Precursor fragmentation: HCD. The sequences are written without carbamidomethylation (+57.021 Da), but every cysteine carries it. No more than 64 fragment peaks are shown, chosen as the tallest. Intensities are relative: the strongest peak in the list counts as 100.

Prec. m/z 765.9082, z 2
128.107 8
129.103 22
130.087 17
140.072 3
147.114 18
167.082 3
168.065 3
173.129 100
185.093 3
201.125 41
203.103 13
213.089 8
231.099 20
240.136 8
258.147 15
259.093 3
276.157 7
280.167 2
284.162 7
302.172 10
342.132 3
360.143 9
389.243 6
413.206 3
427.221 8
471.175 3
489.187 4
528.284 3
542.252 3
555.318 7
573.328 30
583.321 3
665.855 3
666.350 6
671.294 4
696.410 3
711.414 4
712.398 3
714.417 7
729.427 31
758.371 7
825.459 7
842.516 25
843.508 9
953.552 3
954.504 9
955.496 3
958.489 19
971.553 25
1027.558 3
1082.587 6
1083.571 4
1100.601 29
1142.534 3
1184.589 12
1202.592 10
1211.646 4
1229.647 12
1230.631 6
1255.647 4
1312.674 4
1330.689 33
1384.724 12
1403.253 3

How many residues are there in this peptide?
Residues: 13.

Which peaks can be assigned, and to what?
{"y1-H2O+": 129.103, "y1-NH3+": 130.087, "y1+": 147.114, "internal PS-H2O": 167.082, "a2+": 173.129, "internal PS": 185.093, "b2+": 201.125, "internal TE-CO": 203.103, "internal TE-H2O": 213.089, "internal TE": 231.099, "y2-H2O+": 258.147, "internal EE": 259.093, "y2+": 276.157, "b3-H2O+": 284.162, "b3+": 302.172, "internal TEE-H2O": 342.132, "internal TEE": 360.143, "y3+": 389.243, "b4-H2O+": 413.206, "internal PSLE": 427.221, "internal TEEE": 489.187, "b9++": 528.284, "b5-H2O+": 542.252, "y5-H2O+": 555.318, "y5+": 573.328, "y11++": 665.855, "b6-H2O+": 671.294, "y6-H2O+": 711.414, "y6-NH3+": 712.398, "y6+": 729.427, "y7+": 842.516, "y8-H2O+": 953.552, "b8+": 958.489, "y8+": 971.553, "y9-H2O+": 1082.587, "y9-NH3+": 1083.571, "y9+": 1100.601, "y10-H2O+": 1211.646, "y10+": 1229.647, "b11+": 1255.647, "y11-H2O+": 1312.674, "y11+": 1330.689, "b12+": 1384.724}

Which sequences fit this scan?
TVTEEEIRPSLEK (almost certain, 99%)

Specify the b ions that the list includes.
b2, b3, b8, b9, b11 and b12.

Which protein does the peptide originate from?
Catenin alpha-3 (CTNNA3, Q9UI47), residues 290 to 302.

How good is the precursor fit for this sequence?
From the calculated m/z, 765.9041, an error of +5.3 ppm follows.